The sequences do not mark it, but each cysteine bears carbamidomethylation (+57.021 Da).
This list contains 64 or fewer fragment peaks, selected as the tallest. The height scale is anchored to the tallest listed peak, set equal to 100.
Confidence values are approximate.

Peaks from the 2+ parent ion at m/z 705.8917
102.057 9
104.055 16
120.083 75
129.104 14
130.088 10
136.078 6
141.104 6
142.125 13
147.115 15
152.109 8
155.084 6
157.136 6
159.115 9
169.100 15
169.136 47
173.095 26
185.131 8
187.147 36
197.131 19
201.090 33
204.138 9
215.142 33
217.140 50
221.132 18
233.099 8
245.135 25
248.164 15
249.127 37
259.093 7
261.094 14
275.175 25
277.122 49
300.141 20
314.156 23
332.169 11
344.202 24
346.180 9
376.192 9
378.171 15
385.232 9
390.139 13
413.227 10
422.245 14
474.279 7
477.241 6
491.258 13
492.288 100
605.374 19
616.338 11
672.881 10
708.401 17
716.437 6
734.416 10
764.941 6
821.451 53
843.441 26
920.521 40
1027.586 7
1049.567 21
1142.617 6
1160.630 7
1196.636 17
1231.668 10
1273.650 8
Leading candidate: LTFEVSELPFTK - very strong, 99%
Molecular formula: C67H103N13O20
Calculated mass: 1409.7442 Da
Mass error: +17.4 ppm
Matched intensity: 55%
Cleavages seen: 9 of 11
Source protein: N-acetyltransferase domain-containing protein (CKN69_01220, A0A7Z8G5A2)
Species: Carnobacterium divergens
Stretches of unproven order: L1-T2, P9-F10
Fragment ions:
492.288 → y4
120.083 → imm F
821.451 → y7
277.122 → internal FE
920.521 → y8
249.127 → internal TF
187.147 → a2
215.142 → b2
344.202 → b3-18
1049.567 → y9
605.374 → y5
197.131 → b2-18
221.132 → internal TF-28
1196.636 → y10
378.171 → internal TFE
248.164 → y2
147.115 → y1
129.104 → y1-18
491.258 → b4
734.416 → y6
130.088 → y1-17
102.057 → imm E
346.180 → internal PFT
376.192 → internal FEV
474.279 → y4-18
477.241 → internal TFEV
Probably co-isolated: IMSVPAMIMDHQQVIFGAK, charge 3, m/z 706.04; its peaks: b2 245.135, y3 275.175, b3 332.169, y4 422.245, y9 1027.586, y10 1142.617, y11 1273.650

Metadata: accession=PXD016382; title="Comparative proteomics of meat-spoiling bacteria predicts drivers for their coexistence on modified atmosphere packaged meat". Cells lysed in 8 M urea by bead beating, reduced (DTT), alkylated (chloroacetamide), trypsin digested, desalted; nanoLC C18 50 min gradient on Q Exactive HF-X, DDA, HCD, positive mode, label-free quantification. Sample conditions: material: bacterial cells; medium: meat simulation medium; time: exponential growth phase. Cleaved with trypsin. The mass spectrometer used was Q Exactive HF-X, with HCD as the fragmentation method.